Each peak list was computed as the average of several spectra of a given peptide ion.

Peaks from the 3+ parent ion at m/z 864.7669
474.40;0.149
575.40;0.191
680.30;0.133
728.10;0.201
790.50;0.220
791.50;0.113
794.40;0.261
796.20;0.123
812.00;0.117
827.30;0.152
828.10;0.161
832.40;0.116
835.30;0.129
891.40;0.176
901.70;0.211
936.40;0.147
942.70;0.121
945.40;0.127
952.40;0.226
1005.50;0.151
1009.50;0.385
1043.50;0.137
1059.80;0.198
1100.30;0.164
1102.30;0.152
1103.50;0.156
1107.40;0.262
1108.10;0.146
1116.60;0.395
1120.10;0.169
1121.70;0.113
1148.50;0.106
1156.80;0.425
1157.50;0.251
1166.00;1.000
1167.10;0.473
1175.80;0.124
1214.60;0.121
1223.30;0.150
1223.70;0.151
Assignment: SHLTEILSAFELMDNTSQTLVDK
Match confidence: near certain
Modified residues: none | Chemical formula: C112H182N28O40S | Explained intensity: 48% | Cleavages seen: 10 of 22 | Protein match: Putative D-lactate dehydrogenase C713.03, mitochondrial (SPBC713.03, Q9C1X2) | Protein positions: 298-320
Peak annotations:
474.40;0.149 [y4]
575.40;0.191 [y5]
680.30;0.133 [?]
728.10;0.201 [?]
790.50;0.220 [y7]
791.50;0.113 [y7 iso1]
794.40;0.261 [b7 or b14^2+]
796.20;0.123 [?]
812.00;0.117 [?]
827.30;0.152 [?]
828.10;0.161 [?]
832.40;0.116 [?]
835.30;0.129 [?]
891.40;0.176 [y8]
901.70;0.211 [?]
936.40;0.147 [b17-H2O^2+]
942.70;0.121 [?]
945.40;0.127 [b17^2+]
952.40;0.226 [b9]
1005.50;0.151 [y9]
1009.50;0.385 [b18^2+]
1043.50;0.137 [?]
1059.80;0.198 [?]
1100.30;0.164 [?]
1102.30;0.152 [?]
1103.50;0.156 [y10-NH3]
1107.40;0.262 [?]
1108.10;0.146 [?]
1116.60;0.395 [b20^2+]
1120.10;0.169 [?]
1121.70;0.113 [?]
1148.50;0.106 [?]
1156.80;0.425 [?]
1157.50;0.251 [?]
1166.00;1.000 [b21^2+]
1167.10;0.473 [?]
1175.80;0.124 [?]
1214.60;0.121 [b22-H2O^2+]
1223.30;0.150 [?]
1223.70;0.151 [b22^2+]

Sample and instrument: Species of origin: Schizosaccharomyces pombe. Ion dissociation was performed by CID. Fragment m/z values are accurate only to about 0.5.